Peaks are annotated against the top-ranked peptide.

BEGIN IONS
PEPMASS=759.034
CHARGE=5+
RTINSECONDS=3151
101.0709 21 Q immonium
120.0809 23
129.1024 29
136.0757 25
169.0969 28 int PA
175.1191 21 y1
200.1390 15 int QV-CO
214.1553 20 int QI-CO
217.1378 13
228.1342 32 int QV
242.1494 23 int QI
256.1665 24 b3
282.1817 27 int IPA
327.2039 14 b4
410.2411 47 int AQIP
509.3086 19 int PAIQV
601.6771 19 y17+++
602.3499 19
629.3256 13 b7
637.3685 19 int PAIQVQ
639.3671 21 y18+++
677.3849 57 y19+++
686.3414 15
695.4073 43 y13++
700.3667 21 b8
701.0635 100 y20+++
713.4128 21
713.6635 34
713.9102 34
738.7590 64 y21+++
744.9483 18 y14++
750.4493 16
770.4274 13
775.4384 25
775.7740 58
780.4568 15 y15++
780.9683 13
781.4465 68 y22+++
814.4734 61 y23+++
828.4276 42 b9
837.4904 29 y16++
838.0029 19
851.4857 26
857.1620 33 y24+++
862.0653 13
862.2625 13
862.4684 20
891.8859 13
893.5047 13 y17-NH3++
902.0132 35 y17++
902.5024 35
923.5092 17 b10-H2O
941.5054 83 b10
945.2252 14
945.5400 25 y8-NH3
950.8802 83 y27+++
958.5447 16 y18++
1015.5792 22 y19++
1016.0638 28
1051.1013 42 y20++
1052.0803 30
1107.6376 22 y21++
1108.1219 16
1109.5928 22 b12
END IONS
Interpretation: AALASSQAQIPAIQVQIANLENAVSVLAGRAPGHIRR, 99%
Formula: C164H280N54O49 | Calculated monoisotopic mass: 3790.1078 Da | Share of listed intensity explained: 70% | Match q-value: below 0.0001 | From protein: RND efflux system, outer membrane lipoprotein, NodT family (Amuc_2043, B2UP82) | Residues: 225-261 | Species: Akkermansia muciniphila | Neutral mass: 3790.134 Da

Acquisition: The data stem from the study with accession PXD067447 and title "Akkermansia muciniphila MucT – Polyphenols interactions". Organism of origin: Akkermansia muciniphila ATCC BAA-835. Experimental condition: strain: MucT (ATCC BAA-835); material: cells; medium: basal medium; treatment: vehicle control; time: 12 h. The digesting enzyme was trypsin. The peptide ions were fragmented by HCD; the mass spectrometer was Orbitrap Exploris 480.